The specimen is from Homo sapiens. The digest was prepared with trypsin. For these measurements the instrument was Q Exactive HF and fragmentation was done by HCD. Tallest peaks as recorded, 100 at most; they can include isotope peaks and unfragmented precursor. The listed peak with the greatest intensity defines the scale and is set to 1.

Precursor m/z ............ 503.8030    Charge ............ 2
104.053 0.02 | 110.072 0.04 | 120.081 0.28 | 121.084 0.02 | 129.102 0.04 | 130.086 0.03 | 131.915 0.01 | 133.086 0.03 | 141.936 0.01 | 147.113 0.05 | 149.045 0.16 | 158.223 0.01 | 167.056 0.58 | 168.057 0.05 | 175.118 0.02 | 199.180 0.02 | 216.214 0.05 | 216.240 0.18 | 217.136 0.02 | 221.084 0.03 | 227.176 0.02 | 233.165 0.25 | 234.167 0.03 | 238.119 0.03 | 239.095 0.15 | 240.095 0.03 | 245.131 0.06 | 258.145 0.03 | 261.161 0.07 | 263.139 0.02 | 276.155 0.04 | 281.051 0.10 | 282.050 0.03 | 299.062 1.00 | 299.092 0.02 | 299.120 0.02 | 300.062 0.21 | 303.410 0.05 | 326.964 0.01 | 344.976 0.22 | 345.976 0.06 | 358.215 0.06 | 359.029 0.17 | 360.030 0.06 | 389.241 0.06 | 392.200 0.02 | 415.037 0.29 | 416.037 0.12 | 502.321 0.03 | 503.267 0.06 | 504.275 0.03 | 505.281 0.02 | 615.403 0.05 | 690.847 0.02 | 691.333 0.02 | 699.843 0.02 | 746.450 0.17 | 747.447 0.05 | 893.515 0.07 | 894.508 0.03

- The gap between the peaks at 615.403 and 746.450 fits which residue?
  Peak-to-peak difference 131.047; matches methionine (M), residue mass 131.040.

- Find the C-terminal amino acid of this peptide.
  K (lysine).

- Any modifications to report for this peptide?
  No modifications to list.

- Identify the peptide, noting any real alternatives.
  LFMLLLEK
Estimated confidence: confident, 99%
Other possibilities: none found

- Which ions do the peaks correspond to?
  * 120.081 = imm F
* 233.165 = a2
* 746.450 = y6
* 893.515 = y7
* 261.161 = b2
* 358.215 = int. MLL
* 389.241 = y3
* 747.447 = y6 iso1
* 147.113 = y1
* 615.403 = y5
* 129.102 = y1-H2O
* 276.155 = y2
* 130.086 = y1-NH3
* 234.167 = a2 iso1
* 258.145 = y2-H2O
* 104.053 = imm M
* 392.200 = b3
* 121.084 = imm F iso1
* 505.281 = int. FMLL